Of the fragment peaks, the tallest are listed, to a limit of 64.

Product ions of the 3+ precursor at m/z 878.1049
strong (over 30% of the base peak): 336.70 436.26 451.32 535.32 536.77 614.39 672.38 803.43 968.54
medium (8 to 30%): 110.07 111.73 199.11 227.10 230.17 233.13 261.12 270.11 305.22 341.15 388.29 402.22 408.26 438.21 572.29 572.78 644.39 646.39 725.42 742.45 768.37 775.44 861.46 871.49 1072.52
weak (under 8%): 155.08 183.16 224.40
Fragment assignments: 110.07 [immonium H], 155.08 [internal PG], 199.11 [internal TP], 227.10 [internal PE], 233.13 [internal PY-CO], 261.12 [internal PY], 270.11 [internal PGD], 305.22 [tag ion], 336.70 [b3++], 341.15 [internal PGDA], 402.22 [b4++], 408.26 [a1], 436.26 [b1], 451.32 [y1], 535.32 [b2], 536.77 [b7++], 572.29 [b8++], 614.39 [y2], 644.39 [a3], 672.38 [b3], 725.42 [y3-NH3], 742.45 [y3], 803.43 [b4], 871.49 [y4], 968.54 [y5], 1072.52 [b7]
Suggested sequence: (tmtpro)-MVHMPGDAPYC(cam)TPEQYK(tmtpro) (99%)
Molecular formula: C104[13C]14H180N24[15N]4O33S3; Calculated mass: 2631.2781 Da; Share of listed intensity explained: 86%; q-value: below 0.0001; Precursor neutral mass: 2631.293 Da

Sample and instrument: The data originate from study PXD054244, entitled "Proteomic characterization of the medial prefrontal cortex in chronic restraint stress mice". Source species: Mus musculus. Experimental condition: material: medial prefrontal cortex. Proteins were subjected to digestion with trypsin. The peptides were measured on Orbitrap Fusion Lumos.